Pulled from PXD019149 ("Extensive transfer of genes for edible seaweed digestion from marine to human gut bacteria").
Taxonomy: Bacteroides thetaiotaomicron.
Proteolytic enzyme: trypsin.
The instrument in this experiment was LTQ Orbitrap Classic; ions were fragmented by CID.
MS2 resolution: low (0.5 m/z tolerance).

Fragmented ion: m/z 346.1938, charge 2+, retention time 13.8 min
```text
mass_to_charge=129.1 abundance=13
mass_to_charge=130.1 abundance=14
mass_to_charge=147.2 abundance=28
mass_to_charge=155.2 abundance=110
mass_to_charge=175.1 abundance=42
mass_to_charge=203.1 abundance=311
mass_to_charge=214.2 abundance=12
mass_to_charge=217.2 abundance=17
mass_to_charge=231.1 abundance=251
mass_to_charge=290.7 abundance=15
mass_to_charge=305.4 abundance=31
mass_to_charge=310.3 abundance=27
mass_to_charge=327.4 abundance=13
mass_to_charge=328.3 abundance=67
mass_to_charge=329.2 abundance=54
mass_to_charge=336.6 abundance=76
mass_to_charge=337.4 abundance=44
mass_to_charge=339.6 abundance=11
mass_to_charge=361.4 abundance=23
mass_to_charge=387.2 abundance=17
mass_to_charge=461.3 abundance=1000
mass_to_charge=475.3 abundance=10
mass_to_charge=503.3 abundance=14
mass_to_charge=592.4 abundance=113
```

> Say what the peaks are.
461.3 y5; 203.1 a2; 231.1 b2 or y5++; 592.4 y6; 305.4 y3; 147.2 y1

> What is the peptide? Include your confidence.
#1 VMGVASK, 99%

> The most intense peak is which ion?
The ion y5 accounts for m/z 461.3: the last 5 residues (GVASK), charge 1+.

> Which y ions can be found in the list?
y1, y3, y5 and y6.

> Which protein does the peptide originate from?
GatB/YqeY domain-containing protein (GAN75_21220, A0A7J5JL59), residues 123 to 129; the same sequence is also encoded elsewhere (other genes: 1).